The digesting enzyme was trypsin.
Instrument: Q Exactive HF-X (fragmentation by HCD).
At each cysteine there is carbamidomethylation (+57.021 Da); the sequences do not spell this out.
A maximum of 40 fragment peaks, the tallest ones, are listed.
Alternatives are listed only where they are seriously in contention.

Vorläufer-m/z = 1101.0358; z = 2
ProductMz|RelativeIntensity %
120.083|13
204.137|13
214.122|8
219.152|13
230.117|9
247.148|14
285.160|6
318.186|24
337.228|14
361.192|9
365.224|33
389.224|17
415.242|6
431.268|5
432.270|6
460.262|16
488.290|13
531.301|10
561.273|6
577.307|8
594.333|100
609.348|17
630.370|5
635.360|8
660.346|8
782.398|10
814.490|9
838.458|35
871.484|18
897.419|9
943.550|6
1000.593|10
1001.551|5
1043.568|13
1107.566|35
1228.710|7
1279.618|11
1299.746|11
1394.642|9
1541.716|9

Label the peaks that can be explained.
204.14 y2 | 431.27 y5 | 488.29 y6 | 635.36 y7 | 782.40 y8 | 897.42 y9 | 1107.57 y11 | 1279.62 y13 | 1394.64 y14 | 1541.72 y15 | 247.15 b2 | 318.19 b3 | 389.22 b4 | 460.26 b5 | 531.30 b6 | 660.35 b7 | 1043.57 y11-CH4SO | 219.15 a2 | 432.27 a5 | 214.12 internal AAA | 285.16 internal AAAA | 120.08 imm F

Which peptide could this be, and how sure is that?
FVAAAAEFDGDPIDM[+15.9949]FGGGIGK
Probability: 0.99
Alternative assignments: none in contention

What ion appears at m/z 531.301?
m/z 531.301 is labelled b6, which refers to the first 6 residues (FVAAAA), charge 1+.

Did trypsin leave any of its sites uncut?
There are none.